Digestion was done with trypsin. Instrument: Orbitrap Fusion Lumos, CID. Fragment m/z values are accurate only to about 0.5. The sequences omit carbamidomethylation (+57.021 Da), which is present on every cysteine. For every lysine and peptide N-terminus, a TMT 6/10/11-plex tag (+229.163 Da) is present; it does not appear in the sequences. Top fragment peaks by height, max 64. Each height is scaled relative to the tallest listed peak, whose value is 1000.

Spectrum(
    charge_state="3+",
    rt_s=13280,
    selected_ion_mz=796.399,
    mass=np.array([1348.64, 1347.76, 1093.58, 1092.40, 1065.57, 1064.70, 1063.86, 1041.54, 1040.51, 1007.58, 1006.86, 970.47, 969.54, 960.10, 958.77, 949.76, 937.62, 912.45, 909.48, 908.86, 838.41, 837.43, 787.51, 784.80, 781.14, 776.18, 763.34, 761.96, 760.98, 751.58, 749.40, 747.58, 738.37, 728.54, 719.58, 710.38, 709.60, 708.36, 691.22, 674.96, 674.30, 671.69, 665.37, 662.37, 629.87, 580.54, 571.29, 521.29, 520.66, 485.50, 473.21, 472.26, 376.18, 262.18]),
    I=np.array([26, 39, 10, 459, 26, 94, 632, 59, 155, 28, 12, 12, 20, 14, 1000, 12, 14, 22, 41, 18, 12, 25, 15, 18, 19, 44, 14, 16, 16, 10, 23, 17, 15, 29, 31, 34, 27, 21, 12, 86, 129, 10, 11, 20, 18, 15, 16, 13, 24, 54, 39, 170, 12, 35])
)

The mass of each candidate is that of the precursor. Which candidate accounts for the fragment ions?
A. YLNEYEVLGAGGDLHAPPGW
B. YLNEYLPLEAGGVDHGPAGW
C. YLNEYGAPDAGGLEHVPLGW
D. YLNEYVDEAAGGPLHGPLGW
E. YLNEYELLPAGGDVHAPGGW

YLNEYGAPDAGGLEHVPLGW, candidate C. How many b and y ions does each candidate match? 10 for A, 7 for B, 20 for C, 9 for D and 9 for E.

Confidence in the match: 99%
Explained peaks:
262.18,y2
472.26,y4
473.21,y4 iso1
662.37,b10++
674.30,y13++
708.36,y6
719.58,b12++
749.40,b4
776.18,b13++
837.43,y7
838.41,y7 iso1
912.45,b5
958.77,b16++
969.54,b6
970.47,b6 iso1
1007.58,y9
1040.51,b7
1041.54,b7 iso1
1063.86,b18++
1092.40,b19++
1347.76,y13
1348.64,y13 iso1